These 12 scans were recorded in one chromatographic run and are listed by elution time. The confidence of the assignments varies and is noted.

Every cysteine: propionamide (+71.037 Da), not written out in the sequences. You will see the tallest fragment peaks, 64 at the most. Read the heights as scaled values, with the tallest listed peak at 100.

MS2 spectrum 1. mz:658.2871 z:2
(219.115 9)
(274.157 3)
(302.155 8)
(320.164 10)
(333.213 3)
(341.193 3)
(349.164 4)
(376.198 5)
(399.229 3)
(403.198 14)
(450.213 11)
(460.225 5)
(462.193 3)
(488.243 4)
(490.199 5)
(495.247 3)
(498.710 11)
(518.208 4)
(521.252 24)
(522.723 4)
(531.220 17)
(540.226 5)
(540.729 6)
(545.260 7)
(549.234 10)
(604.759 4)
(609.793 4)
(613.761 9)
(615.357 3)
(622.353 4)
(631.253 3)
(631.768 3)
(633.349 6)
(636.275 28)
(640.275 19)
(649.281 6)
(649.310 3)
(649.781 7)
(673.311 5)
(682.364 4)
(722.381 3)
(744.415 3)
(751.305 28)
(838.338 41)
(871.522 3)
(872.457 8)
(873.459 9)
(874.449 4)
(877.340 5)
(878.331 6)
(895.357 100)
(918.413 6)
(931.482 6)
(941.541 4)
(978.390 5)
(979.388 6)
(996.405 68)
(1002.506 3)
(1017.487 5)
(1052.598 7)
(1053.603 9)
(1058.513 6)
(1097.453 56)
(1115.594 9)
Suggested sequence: AFTTGSDDATCR - 0.99
Theoretical neutral mass: 1314.5510 Da
Error: +6.5 ppm
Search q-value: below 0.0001
What each peak is: 895.357 [y8], 996.405 [y9], 1097.453 [y10], 838.338 [y7], 636.275 [y5], 751.305 [y6], 521.252 [y4], 403.198 [b4-H2O], 498.710 [y9++], 450.213 [y3], 549.234 [y10++], 320.164 [b3], 613.761 [y11-H2O++], 219.115 [b2], 302.155 [b3-H2O], 649.781 [precursor-NH3++], 878.331 [y8-NH3], 649.281 [precursor-H2O++], 540.729 [y10-H2O++ M+1], 979.388 [y9-NH3], 460.225 [b5-H2O], 490.199 [y9-NH3++], 540.226 [y10-H2O++], 978.390 [y9-H2O], 877.340 [y8-H2O], 349.164 [y2]

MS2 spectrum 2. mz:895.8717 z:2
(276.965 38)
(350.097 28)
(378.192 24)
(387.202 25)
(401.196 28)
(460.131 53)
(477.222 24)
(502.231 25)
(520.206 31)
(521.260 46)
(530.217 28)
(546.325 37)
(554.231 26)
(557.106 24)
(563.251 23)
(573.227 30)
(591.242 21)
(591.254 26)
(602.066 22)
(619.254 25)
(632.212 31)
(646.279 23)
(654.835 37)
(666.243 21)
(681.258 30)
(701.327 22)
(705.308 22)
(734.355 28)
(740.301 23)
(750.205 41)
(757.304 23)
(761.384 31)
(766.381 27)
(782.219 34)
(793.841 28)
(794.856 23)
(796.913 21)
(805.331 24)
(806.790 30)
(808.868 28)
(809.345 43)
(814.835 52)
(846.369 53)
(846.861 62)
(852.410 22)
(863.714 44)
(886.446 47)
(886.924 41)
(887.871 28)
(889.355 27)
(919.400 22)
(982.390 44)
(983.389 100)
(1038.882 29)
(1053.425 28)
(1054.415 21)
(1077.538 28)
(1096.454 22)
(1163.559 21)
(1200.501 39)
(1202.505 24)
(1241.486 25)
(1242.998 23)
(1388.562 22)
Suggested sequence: YPSGDAFASGSDDATCR - 0.90
Theoretical neutral mass: 1789.7213 Da
Error: +4.2 ppm
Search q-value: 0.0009
What each peak is: 521.260 [y4], 982.390 [y9], 809.345 [b8], 1200.501 [y11], 520.206 [b5], 573.227 [b6-H2O], 1053.425 [y10], 619.254 [y5-NH3], 805.331 [y16-H2O++], 563.251 [a6], 757.304 [y15-NH3++], 591.242 [b6]

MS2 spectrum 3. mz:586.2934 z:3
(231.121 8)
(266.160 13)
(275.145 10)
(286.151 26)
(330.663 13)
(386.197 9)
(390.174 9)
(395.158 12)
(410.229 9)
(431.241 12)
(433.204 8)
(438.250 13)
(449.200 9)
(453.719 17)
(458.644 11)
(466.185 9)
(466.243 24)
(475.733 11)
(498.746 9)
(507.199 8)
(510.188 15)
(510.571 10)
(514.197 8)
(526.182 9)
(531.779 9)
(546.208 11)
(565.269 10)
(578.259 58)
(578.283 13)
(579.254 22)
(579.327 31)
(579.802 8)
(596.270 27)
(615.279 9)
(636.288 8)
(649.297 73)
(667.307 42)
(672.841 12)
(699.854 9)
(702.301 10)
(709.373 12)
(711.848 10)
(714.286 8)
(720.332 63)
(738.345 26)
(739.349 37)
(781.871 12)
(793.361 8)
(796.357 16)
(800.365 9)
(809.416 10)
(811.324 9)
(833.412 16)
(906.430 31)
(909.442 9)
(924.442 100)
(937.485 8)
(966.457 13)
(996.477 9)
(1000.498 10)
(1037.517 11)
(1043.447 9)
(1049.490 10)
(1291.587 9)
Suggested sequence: not identified

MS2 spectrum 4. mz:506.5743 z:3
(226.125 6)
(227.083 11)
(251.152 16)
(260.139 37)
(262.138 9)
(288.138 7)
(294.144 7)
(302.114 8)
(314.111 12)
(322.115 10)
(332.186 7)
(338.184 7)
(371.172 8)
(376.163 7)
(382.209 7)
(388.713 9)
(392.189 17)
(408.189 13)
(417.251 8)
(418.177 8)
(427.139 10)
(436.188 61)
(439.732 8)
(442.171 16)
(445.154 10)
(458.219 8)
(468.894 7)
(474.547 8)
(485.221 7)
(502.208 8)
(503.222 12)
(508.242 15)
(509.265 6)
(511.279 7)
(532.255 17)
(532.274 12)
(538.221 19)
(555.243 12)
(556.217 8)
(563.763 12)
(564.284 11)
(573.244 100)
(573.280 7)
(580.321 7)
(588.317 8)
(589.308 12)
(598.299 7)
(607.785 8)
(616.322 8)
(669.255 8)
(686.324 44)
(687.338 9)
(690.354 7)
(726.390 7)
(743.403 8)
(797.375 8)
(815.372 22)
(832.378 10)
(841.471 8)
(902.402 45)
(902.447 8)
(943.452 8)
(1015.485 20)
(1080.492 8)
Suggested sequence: GT(-18.01)FSQLSELHCDK - 0.50 or GTFS(-18.01)QLSELHCDK - 0.40
The peaks do not settle the modification site.
What each peak is, taking the likeliest candidate: 573.244 [y4], 436.188 [y3], 902.402 [y7], 686.324 [y5], 260.139 [a3], 815.372 [y6], 1015.485 [y8], 251.152 [internal LH], 508.242 [y8++], 408.189 [y6++], 555.243 [y4-H2O], 503.222 [b5], 563.763 [y9-NH3++], 427.139 [internal HCD], 832.378 [b8], 262.138 [y2], 797.375 [y6-H2O], 556.217 [y4-NH3], 418.177 [y3-H2O], 598.299 [b6-H2O], 288.138 [b3], 485.221 [b5-H2O]

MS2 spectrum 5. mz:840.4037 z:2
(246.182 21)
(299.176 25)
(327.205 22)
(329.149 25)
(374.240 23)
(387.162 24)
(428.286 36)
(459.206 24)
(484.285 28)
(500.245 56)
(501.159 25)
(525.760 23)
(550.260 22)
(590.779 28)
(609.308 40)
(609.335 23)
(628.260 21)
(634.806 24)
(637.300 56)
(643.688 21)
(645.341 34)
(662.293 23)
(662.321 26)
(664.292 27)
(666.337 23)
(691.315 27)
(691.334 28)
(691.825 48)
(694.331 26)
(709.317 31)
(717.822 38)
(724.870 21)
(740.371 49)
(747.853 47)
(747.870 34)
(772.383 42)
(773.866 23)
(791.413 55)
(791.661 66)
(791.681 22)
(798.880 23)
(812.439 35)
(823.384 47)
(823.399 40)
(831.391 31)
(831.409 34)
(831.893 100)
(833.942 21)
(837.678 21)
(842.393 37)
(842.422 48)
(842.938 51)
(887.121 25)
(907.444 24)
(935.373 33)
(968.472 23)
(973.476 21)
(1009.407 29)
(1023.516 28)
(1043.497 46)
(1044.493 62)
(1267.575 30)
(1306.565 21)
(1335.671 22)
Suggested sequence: GQLNSHGCFYQQVK - 0.99
Theoretical neutral mass: 1678.7886 Da
Error: +2.5 ppm
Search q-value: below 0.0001
What each peak is: 831.893 [precursor-NH3++], 637.300 [b6], 500.245 [b5], 747.853 [y12++], 1043.497 [y8], 609.308 [a6], 717.822 [b12++], 812.439 [y6], 831.391 [precursor-H2O++], 1267.575 [y10], 590.779 [y9++], 484.285 [y4-H2O], 691.315 [y11++], 694.331 [b7], 299.176 [b3], 374.240 [y3], 1306.565 [b11], 246.182 [y2]

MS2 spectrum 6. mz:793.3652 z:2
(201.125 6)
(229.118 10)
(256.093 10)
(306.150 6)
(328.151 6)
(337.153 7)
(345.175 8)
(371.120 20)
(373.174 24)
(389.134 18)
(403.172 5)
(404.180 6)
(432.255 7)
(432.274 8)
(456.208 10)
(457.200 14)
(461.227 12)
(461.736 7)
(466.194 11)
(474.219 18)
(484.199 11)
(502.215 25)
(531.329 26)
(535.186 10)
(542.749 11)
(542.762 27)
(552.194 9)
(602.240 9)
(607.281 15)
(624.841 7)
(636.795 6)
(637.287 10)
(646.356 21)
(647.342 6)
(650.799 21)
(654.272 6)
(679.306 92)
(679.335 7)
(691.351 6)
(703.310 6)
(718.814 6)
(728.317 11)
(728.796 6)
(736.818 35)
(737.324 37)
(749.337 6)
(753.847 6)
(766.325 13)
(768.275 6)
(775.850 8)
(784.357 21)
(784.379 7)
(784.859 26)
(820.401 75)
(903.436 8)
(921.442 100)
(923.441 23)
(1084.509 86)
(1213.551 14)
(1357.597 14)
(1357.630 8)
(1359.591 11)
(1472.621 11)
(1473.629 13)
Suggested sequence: LDGSEYTCDVEKR - 0.99
Theoretical neutral mass: 1584.7090 Da
Error: +4.3 ppm
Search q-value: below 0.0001
What each peak is: 921.442 [y7], 679.306 [y11++], 1084.509 [y8], 820.401 [y6], 737.324 [y12++ M+1], 736.818 [y12++], 542.762 [y8++], 784.859 [precursor-NH3++], 531.329 [y4], 502.215 [b5], 373.174 [b4], 646.356 [y5], 650.799 [y10++], 784.357 [precursor-H2O++], 474.219 [a5], 607.281 [y9++], 1213.551 [y9], 1357.597 [y11], 766.325 [b7], 1473.629 [y12 M+1], 461.227 [y7++], 728.317 [y12-NH3++], 484.199 [b5-H2O], 1472.621 [y12], 229.118 [b2], 345.175 [a4], 903.436 [y7-H2O], 432.255 [y3], 201.125 [a2]

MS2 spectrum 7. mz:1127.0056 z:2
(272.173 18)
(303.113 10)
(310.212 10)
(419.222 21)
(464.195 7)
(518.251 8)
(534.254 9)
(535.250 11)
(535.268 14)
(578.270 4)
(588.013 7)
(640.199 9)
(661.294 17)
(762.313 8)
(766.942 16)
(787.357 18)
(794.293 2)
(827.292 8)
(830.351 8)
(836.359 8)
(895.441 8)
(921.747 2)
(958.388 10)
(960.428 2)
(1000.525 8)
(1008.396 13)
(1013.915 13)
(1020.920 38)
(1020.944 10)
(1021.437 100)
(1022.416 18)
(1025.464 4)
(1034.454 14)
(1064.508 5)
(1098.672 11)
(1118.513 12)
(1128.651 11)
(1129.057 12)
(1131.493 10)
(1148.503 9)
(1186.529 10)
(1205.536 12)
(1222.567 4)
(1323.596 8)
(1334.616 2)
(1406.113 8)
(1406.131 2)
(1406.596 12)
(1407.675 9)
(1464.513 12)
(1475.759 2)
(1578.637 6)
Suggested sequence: VIPSFMCQAGDFTNHN(+0.98)GTGGK - 0.85
Theoretical neutral mass: 2251.9990 Da
Error: -1.1 ppm
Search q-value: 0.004
What each peak is: 1020.920 [y19++], 419.222 [y5], 1118.513 [precursor-NH3++], 1205.536 [y12], 310.212 [b3], 1148.503 [y11], 534.254 [y6], 1578.637 [y15], 960.428 [b8-NH3]

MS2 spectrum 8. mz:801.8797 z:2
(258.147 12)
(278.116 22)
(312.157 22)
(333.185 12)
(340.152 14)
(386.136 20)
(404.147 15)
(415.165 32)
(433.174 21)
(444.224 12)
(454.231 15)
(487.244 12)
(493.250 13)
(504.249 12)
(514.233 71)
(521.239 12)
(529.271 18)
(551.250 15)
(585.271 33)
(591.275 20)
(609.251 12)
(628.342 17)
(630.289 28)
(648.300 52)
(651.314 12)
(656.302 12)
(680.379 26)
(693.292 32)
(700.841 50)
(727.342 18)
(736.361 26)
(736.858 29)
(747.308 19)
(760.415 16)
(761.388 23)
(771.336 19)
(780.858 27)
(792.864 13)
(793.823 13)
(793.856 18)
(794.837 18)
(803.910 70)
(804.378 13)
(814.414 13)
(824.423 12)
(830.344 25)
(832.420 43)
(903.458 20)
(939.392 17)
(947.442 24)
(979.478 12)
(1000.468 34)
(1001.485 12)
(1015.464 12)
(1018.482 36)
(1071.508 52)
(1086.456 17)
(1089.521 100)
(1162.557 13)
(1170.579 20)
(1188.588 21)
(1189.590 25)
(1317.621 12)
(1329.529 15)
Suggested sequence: MAT(-18.01)EVAADALGEEWK - 0.80
What each peak is: 1089.521 [y10], 514.233 [b5], 1071.508 [y10-H2O], 648.300 [y5], 700.841 [y13++], 832.420 [y7], 1018.482 [y9], 1000.468 [y9-H2O], 585.271 [b6], 415.165 [b4], 736.858 [y14++ M+1], 630.289 [y5-H2O], 736.361 [y14++], 1189.590 [y11 M+1], 947.442 [y8], 761.388 [y6], 312.157 [internal T(-18.01)EV], 1188.588 [y11], 1170.579 [y11-H2O], 591.275 [y4], 771.336 [b8], 727.342 [y14-H2O++], 814.414 [y7-H2O], 792.864 [precursor-H2O++], 444.224 [y3-H2O], 1317.621 [y12], 656.302 [b7]

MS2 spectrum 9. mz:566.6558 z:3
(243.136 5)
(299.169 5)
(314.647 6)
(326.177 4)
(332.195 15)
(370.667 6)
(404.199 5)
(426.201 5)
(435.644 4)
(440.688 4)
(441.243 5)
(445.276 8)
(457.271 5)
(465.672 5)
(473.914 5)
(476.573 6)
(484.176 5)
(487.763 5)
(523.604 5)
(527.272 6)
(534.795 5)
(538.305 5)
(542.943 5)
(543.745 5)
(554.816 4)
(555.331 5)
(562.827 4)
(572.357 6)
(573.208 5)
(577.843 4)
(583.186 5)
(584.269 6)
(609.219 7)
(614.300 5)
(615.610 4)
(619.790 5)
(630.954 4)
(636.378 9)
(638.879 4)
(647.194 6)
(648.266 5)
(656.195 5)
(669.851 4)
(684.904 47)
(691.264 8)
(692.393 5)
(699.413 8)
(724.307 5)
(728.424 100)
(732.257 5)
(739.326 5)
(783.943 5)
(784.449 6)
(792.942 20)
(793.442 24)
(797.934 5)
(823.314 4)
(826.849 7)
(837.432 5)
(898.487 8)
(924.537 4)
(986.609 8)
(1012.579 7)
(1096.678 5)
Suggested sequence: LESPERPFLAILGGAK - 0.90
Theoretical neutral mass: 1696.9512 Da
Error: -3.3 ppm
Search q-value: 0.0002
What each peak is: 728.424 [y14++], 684.904 [y13++], 793.442 [y15++ M+1], 792.942 [y15++], 332.195 [y4], 636.378 [y12++], 986.609 [y10], 445.276 [y5], 784.449 [y15-H2O++ M+1], 783.943 [y15-H2O++], 243.136 [b2]

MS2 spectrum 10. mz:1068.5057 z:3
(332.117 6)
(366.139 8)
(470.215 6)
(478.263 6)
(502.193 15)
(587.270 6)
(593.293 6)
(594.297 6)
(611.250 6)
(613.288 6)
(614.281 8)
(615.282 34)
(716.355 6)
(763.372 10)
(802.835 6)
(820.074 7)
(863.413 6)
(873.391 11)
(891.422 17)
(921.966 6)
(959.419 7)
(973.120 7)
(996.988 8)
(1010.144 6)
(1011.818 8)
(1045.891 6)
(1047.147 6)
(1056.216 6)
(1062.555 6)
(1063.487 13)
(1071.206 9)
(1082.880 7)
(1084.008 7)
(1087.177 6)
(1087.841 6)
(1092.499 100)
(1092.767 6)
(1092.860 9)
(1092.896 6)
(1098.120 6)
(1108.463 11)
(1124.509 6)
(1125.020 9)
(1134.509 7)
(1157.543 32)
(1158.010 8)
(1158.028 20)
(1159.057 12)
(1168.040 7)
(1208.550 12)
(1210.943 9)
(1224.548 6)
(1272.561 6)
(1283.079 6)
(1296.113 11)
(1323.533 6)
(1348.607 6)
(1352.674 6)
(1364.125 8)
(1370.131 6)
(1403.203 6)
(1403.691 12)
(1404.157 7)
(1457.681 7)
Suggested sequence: CPETLFQPSFIGMESAGIHETTYN(+0.98)SIMK - 0.50
What each peak is: 615.282 [b5], 1157.543 [y21++], 502.193 [b4], 873.391 [b7-NH3], 1457.681 [y26-H2O++], 593.293 [y5], 1224.548 [y10], 478.263 [y4]

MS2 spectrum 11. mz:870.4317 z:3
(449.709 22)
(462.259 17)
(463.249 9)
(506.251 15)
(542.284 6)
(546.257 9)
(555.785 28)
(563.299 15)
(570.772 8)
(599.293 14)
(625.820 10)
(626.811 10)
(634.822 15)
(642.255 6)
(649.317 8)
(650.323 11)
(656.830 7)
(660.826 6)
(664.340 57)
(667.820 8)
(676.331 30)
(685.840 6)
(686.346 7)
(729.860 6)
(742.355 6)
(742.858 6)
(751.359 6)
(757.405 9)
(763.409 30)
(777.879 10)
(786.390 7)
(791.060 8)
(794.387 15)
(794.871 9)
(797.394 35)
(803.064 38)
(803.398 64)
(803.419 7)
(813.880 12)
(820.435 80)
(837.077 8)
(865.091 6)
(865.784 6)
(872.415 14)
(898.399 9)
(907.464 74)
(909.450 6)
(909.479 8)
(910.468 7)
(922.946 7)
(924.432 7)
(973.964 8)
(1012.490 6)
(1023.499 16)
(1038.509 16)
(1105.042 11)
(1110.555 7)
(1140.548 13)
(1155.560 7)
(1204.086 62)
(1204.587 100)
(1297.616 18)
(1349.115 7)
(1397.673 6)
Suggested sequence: TTPTYGDLNHLVSATMSGVTTCLR - 0.90
Theoretical neutral mass: 2608.2625 Da
Error: +4.1 ppm
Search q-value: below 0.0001
What each peak is: 1204.587 [y22++ M+1], 820.435 [y7], 907.464 [y8], 803.398 [y7-NH3], 1204.086 [y22++], 664.340 [y5], 803.064 [y22+++], 763.409 [y6], 1297.616 [y12], 1023.499 [y19++], 1038.509 [y9], 563.299 [y4], 872.415 [y16-NH3++], 1105.042 [y20++], 777.879 [b15-NH3++], 546.257 [b5-H2O], 649.317 [y12++], 1155.560 [y21++], 656.830 [b12++], 786.390 [b15++]

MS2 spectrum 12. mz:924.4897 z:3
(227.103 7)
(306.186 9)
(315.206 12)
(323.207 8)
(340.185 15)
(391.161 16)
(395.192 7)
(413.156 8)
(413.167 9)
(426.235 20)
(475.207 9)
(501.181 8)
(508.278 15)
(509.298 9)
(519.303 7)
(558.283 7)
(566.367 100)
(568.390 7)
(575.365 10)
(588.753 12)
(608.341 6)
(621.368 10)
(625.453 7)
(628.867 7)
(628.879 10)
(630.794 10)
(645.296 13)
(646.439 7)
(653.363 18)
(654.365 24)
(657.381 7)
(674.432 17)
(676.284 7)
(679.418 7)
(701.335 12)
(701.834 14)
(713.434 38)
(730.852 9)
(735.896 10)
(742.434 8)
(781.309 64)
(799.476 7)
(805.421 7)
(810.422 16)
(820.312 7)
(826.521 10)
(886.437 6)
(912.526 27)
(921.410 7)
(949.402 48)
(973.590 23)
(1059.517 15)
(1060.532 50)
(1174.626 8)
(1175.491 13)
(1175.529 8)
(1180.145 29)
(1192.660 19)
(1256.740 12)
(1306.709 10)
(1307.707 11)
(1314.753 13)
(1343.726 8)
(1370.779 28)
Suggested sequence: HTCPPCPAPELLGGPSVFLFPPKPK - 0.99
Theoretical neutral mass: 2770.4339 Da
Error: +4.8 ppm
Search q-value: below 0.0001
What each peak is: 566.367 [y5], 781.309 [b6], 949.402 [b8], 713.434 [y6], 1180.145 [y22++], 1370.779 [y13], 973.590 [y8], 391.161 [b6++], 340.185 [internal PEL], 508.278 [internal PAPEL], 701.834 [b12++ M+1], 1175.491 [b10], 1256.740 [y11], 701.335 [b12++], 628.879 [y11++], 826.521 [y7], 475.207 [b8++], 742.434 [y14++], 413.156 [b3], 323.207 [internal PPK], 395.192 [internal PAPE], 227.103 [internal PE], 657.381 [y12++], 921.410 [a8]

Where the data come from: Sample: Homo sapiens. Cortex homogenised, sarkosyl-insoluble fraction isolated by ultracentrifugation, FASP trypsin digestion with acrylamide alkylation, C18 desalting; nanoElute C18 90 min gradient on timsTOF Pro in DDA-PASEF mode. Sample conditions: material: cerebral cortex; clinical group: Alzheimer disease; extract: sarkosyl-insoluble fraction. Proteins were digested with trypsin. What were the spectra measured on? timsTOF Pro.